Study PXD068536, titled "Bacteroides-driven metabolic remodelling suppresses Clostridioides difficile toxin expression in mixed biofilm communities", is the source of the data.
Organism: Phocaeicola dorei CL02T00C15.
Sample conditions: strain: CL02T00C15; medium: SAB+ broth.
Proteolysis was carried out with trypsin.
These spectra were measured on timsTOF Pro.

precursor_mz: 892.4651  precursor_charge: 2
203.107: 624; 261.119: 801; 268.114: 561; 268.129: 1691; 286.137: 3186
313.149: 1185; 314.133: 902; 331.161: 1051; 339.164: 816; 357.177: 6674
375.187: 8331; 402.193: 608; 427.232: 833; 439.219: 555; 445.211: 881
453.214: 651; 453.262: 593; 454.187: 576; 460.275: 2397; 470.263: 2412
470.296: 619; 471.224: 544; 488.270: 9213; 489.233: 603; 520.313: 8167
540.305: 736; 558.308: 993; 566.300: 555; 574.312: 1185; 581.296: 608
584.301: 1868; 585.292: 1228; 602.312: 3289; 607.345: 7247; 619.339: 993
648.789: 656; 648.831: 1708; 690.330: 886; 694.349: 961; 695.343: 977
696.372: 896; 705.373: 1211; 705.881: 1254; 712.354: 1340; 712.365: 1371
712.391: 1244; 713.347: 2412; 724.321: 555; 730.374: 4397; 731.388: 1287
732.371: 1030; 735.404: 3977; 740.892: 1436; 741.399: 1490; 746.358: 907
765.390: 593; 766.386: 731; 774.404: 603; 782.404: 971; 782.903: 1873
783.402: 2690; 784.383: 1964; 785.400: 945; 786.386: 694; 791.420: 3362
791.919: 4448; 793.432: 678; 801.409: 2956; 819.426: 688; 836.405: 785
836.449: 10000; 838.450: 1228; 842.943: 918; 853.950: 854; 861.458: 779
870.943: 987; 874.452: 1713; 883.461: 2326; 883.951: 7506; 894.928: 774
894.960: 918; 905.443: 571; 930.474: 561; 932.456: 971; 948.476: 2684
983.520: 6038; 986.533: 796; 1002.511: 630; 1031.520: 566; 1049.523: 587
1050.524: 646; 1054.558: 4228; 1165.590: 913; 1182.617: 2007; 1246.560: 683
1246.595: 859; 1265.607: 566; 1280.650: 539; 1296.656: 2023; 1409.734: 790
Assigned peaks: 286.137 -> b3-H2O, 313.149 -> QSP internal, 357.177 -> b4-H2O, 375.187 -> b4, 427.232 -> AINQ internal, 460.275 -> a5, 470.263 -> b5-H2O, 488.270 -> b5, 520.313 -> y4, 584.301 -> b6-H2O, 585.292 -> b6-NH3, 602.312 -> b6, 607.345 -> y5, 648.831 -> y11++, 696.372 -> y12-H2O++, 705.373 -> y12++, 712.365 -> b7-H2O, 713.347 -> b7-NH3, 730.374 -> b7, 732.371 -> y13-NH3++, 735.404 -> y6, 740.892 -> y13++, 741.399 -> y13++ M+1, 782.404 -> y14-H2O++, 782.903 -> y14-NH3++, 783.402 -> b8-H2O, 784.383 -> b8-NH3, 791.420 -> y14++, 791.919 -> y14++ M+1, 801.409 -> b8, 819.426 -> y7-NH3, 836.449 -> y7, 883.461 -> precursor-H2O++, 883.951 -> precursor-NH3++, 930.474 -> b9-H2O, 948.476 -> b9, 983.520 -> y8, 1031.520 -> b10-H2O, 1049.523 -> b10, 1050.524 -> b10 M+1, 1054.558 -> y9, 1165.590 -> y10-NH3, 1182.617 -> y10, 1246.595 -> b12-H2O, 1296.656 -> y11, 1409.734 -> y12
Top hit: TTTAINQAFTQSPYLK
Estimated probability: 0.99
PTMs: none
Elemental formula: C80H126N20O26
Theoretical neutral mass: 1782.9152 Da
Error: +0.2 ppm
Bonds covered: 11 of 15
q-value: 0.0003
Precursor neutral mass: 1782.916 Da